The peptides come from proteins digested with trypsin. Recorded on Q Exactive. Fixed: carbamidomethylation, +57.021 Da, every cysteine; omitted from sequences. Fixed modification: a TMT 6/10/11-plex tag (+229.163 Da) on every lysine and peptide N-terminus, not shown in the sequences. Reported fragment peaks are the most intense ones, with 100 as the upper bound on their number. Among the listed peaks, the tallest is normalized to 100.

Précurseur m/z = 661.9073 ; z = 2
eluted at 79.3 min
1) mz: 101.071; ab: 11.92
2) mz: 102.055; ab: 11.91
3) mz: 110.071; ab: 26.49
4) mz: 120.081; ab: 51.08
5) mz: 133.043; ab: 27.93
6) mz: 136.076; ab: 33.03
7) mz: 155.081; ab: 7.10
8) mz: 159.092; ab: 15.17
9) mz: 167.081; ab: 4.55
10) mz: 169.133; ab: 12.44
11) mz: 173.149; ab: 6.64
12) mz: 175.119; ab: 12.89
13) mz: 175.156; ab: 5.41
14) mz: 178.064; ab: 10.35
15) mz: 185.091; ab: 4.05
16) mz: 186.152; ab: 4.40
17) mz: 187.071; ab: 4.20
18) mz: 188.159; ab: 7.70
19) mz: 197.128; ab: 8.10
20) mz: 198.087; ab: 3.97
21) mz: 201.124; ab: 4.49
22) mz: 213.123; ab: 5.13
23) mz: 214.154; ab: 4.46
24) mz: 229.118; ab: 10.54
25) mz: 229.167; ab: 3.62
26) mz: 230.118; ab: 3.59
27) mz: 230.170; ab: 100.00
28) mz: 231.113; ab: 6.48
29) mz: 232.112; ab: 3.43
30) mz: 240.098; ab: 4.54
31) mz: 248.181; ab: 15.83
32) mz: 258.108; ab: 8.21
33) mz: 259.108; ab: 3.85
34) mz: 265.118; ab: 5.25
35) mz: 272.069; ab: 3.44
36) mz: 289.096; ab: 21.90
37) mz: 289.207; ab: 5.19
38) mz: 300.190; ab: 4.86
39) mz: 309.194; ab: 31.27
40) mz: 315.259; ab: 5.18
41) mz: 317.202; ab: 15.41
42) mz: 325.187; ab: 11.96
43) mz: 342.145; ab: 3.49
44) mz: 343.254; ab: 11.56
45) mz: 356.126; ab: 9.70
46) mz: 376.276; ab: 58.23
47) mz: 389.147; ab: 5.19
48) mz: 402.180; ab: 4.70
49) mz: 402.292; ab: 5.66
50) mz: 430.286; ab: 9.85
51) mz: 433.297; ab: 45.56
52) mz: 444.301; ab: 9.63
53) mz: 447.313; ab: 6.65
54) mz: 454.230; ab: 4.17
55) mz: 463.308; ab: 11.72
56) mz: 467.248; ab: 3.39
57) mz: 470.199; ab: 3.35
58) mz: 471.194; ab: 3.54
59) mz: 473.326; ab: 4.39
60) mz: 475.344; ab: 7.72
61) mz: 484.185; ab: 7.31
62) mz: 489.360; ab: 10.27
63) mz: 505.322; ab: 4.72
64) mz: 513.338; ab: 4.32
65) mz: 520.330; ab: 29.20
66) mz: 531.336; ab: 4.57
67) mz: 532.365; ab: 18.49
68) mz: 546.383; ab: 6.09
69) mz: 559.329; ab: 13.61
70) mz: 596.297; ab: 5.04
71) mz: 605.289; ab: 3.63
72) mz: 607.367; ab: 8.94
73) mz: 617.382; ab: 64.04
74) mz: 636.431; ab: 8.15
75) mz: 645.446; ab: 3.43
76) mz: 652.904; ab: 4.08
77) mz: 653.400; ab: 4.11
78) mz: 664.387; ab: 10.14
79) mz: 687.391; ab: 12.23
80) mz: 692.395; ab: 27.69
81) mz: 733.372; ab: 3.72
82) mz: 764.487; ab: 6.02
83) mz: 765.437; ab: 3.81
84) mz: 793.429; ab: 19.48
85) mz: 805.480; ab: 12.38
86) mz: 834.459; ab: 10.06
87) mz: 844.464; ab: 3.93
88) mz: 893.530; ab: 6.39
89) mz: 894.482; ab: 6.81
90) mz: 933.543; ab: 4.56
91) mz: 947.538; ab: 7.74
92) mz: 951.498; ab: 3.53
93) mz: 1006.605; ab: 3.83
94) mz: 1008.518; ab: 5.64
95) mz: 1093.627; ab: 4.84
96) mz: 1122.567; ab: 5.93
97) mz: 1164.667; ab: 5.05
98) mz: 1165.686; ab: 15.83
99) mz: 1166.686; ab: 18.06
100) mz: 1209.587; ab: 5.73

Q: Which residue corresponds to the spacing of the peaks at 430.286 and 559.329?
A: The spacing comes out at 129.043. That corresponds to glutamate (E), residue mass 129.043.

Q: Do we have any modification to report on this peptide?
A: No modification to report.

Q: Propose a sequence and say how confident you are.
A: SLEQFLK - very strong

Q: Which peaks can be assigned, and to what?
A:
- immonium Q, 101.071
- immonium E, 102.055
- immonium F, 120.081
- cleaved tag, 230.170
- a1, 289.207
- b1, 317.202
- y1, 376.276
- a2, 402.292
- b2, 430.286
- y2, 489.360
- a3, 531.336
- b3, 559.329
- y3, 636.431
- precursor-H2O++, 652.904
- precursor-NH3++, 653.400
- b4, 687.391
- y4, 764.487
- b5, 834.459
- y5, 893.530
- b6, 947.538
- y6, 1006.605